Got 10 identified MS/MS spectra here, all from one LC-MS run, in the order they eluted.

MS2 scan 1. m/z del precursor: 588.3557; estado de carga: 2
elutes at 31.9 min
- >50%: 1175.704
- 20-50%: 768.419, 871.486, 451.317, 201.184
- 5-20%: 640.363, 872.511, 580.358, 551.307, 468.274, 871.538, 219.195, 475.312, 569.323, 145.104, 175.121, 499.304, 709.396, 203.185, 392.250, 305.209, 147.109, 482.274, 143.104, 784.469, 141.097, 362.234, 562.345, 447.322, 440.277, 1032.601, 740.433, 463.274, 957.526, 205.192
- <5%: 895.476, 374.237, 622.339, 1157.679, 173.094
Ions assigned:
  175.121 y1
  499.304 y5
  784.469 y8
  392.250 b1
  463.274 b2
  482.274 y5-NH3
Putative IDs:
#1 (+304.21)-SAITPGGLR (confidence 0.90)

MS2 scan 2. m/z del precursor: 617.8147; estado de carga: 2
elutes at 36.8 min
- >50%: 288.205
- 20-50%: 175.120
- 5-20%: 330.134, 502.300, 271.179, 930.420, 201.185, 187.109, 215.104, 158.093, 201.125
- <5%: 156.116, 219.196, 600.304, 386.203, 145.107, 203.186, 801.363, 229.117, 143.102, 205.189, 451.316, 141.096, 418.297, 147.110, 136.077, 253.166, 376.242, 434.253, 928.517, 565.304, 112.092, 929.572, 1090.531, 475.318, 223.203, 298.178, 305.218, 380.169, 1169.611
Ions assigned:
  175.120 y1
  801.363 y6
  434.253 b1
  565.304 b2
  158.093 y1-NH3
  136.077 imm. Y
Putative IDs:
#1 (+304.21)-EMFNYAR (confidence 0.90)

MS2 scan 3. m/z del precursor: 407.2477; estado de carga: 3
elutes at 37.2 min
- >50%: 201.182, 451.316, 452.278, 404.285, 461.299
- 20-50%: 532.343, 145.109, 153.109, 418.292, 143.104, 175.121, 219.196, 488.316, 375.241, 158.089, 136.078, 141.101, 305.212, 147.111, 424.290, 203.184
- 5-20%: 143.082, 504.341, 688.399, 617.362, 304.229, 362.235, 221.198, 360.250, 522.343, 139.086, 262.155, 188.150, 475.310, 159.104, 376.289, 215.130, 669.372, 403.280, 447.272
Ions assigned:
  175.121 y1
  262.155 y2
  375.241 y3
  488.316 y4
  617.362 y5
  688.399 y6
  404.285 b1
  461.299 b2
  532.343 b3
  158.089 y1-NH3
  376.289 a1
  504.341 a3
  305.212 cleaved tag
Putative IDs:
#1 (+304.21)-VGAAEIISR (confidence 0.99)

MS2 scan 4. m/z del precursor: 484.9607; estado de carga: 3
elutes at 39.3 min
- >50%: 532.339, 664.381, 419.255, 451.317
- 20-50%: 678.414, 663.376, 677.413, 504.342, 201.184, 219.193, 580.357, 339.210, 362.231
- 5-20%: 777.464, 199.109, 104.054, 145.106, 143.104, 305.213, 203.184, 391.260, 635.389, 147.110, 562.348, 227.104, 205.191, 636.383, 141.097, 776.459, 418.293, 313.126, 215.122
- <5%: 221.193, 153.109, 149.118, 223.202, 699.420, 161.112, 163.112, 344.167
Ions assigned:
  451.317 y1
  580.357 y2
  677.413 y3
  339.210 y3++
  362.231 b1
  419.255 b2
  532.339 b3
  663.376 b4
  776.459 b5
  562.348 y2-H2O
  391.260 a2
  504.342 a3
  199.109 int. PE-CO
  227.104 int. PE
  104.054 imm. M
  305.213 cleaved tag
Putative IDs:
#1 (+304.21)-GGIMLPEK(+304.21) (confidence 0.99)

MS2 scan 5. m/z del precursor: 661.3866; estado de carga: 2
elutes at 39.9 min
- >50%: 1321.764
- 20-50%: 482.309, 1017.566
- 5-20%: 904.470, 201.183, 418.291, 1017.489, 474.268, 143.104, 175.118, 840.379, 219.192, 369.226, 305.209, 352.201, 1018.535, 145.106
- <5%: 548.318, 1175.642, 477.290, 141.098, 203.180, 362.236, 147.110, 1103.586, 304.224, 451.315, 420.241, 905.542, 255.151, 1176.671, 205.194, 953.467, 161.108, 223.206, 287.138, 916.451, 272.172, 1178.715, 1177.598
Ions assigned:
  175.118 y1
  474.268 y4
  904.470 y8
  418.291 b1
  905.542 b6
  287.138 y2-NH3
  1321.764 precursor
  305.209 cleaved tag
Putative IDs:
#1 (+304.21)-ISITEGIER (confidence 0.90)

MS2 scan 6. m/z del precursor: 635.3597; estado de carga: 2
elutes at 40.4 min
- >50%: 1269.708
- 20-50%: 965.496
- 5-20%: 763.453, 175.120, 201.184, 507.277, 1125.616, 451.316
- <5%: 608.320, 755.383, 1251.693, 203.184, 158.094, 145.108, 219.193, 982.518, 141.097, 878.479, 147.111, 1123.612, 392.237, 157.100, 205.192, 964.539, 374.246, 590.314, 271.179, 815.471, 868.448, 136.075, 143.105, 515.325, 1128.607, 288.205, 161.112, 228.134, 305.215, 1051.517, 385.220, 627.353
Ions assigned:
  175.120 y1
  288.205 y2
  515.325 y4
  763.453 y6
  878.479 y7
  392.237 b1
  507.277 b2
  608.320 b3
  755.383 b4
  982.518 b6
  158.094 y1-NH3
  271.179 y2-NH3
  385.220 y3-NH3
  590.314 b3-H2O
  965.496 b6-NH3
  305.215 cleaved tag
Putative IDs:
#1 (+304.21)-SDTFINLR (confidence 0.99)

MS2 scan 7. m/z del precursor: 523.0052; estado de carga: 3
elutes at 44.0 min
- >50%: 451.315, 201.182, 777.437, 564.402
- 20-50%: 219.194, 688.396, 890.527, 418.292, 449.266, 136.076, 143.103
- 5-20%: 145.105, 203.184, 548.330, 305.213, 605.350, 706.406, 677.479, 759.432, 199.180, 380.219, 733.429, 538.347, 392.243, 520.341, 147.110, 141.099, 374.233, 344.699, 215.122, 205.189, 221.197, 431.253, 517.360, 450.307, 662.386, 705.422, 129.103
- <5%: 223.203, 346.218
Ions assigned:
  451.315 y1
  564.402 y2
  677.479 y3
  392.243 b1
  449.266 b2
  548.330 b3
  605.350 b4
  706.406 b5
  777.437 b6
  890.527 b7
  431.253 b2-H2O
  688.396 b5-H2O
  759.432 b6-H2O
  520.341 a3
  305.213 cleaved tag
Putative IDs:
#1 (+304.21)-SGVGTALLLK(+304.21) (confidence 0.99)

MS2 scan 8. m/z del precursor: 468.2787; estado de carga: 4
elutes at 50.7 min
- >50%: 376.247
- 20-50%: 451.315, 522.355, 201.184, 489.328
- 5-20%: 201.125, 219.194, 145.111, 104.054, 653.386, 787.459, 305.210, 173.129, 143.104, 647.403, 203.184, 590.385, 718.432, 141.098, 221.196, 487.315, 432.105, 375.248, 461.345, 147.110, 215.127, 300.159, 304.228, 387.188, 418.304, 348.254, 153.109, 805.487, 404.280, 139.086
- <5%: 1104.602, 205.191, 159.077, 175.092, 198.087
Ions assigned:
  451.315 y1
  522.355 y2
  653.386 y3
  376.247 b1
  489.328 b2
  590.385 b3
  647.403 b4
  718.432 b5
  805.487 b6
  1104.602 b9
  787.459 b6-H2O
  348.254 a1
  461.345 a2
  159.077 int. TG
  104.054 imm. M
  305.210 cleaved tag
Putative IDs:
#1 (+304.21)-AITGASLADIMAK(+304.21) (confidence 0.99)

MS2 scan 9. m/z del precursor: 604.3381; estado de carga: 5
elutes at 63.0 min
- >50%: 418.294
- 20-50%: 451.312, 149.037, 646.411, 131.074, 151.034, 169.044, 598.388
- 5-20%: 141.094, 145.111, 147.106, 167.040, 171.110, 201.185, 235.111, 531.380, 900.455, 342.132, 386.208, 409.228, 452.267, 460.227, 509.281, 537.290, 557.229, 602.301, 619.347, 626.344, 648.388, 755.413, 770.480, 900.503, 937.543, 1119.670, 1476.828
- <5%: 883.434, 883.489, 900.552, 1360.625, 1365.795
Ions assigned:
  451.312 y1
  598.388 y2
  900.503 y5
  418.294 b1
  531.380 b2
  646.411 b3
  937.543 b6
Putative IDs:
#1 (+304.21)-LLDFGSLSNLQVTQPTVGMNFK(+304.21) (confidence 0.90)

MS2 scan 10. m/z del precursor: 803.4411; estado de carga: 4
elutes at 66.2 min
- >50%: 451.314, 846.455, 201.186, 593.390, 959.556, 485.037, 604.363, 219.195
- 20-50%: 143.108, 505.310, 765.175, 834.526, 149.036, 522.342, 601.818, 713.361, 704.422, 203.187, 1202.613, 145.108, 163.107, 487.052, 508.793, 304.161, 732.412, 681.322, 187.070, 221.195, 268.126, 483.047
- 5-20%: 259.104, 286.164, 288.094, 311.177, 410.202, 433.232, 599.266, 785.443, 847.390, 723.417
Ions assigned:
  451.314 y1
  522.342 y2
  593.390 y3
  834.526 y5
  604.363 b3
  732.412 b4
  846.455 b5
  959.556 b6
  1202.613 b9
  704.422 y4-NH3
Putative IDs:
#1 (+304.21)-AEVQNLGGELVVSGVDSAM(+15.99)SLIQAAK(+304.21) (confidence 0.90)

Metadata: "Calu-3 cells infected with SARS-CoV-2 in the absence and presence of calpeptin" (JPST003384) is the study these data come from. Source organism: Homo sapiens. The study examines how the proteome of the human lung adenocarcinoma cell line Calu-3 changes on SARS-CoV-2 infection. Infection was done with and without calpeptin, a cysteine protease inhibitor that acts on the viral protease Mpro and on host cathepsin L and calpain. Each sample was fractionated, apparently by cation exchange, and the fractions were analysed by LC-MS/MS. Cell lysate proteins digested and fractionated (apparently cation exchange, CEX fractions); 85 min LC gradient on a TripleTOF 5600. Sample conditions: strain: Calu-3; material: cells. The sample was digested using trypsin. Instrument = TripleTOF 5600.